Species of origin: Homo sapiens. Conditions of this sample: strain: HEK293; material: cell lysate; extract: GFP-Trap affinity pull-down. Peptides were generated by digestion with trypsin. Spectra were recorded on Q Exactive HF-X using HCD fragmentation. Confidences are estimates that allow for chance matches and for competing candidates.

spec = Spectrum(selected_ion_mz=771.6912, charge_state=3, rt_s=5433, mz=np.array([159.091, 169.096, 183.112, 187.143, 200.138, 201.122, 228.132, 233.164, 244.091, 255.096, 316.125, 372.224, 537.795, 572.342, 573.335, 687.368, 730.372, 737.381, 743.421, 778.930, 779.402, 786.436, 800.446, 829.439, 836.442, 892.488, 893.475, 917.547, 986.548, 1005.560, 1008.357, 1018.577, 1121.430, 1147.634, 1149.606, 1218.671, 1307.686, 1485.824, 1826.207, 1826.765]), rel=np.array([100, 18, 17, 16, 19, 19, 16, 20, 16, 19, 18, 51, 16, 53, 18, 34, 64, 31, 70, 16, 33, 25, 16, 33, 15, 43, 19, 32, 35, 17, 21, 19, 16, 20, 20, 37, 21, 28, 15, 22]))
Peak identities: 737.381 [y6]; 1008.357 [b8]; 1121.430 [b9]; 836.442 [y7]
Possible identities:
* [Gln->pyro-Glu]-QYDEEKCELLDQVQDLSFK	0.60
* other	0.40
Neutral mass: 2312.052 Da